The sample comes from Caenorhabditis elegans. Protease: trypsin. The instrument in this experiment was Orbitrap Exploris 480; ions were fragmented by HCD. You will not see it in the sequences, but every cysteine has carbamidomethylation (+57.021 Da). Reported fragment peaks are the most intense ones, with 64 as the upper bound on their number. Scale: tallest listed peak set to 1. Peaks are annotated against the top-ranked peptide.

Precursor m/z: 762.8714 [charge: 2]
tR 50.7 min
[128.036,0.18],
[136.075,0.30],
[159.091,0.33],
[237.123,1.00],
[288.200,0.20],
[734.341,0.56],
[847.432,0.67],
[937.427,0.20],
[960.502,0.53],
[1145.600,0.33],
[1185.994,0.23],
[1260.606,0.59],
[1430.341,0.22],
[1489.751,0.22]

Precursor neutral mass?
Evaluating 2 × (m/z − 1.00728) gives 1523.728 Da.

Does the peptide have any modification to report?
Nope.

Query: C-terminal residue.
R = arginine.

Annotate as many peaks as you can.
288.200	y2
734.341	y6
847.432	y7
960.502	y8
1145.600	y10
1260.606	y11
237.123	a2
136.075	imm Y

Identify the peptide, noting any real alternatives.
1. TYDGQLLDMAELR (high)

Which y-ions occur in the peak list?
y2, y6, y7, y8, y10 and y11.

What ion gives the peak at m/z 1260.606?
What appears at m/z 1260.606 is y11, namely the last 11 residues (DGQLLDMAELR), charge 1+.

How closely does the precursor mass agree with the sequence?
Against the calculated m/z of 762.8718, the error is -0.5 ppm.

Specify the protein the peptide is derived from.
Ribosome production factor 2 homolog (Y54E10A.10, Q9N3F0), residues 105 to 117.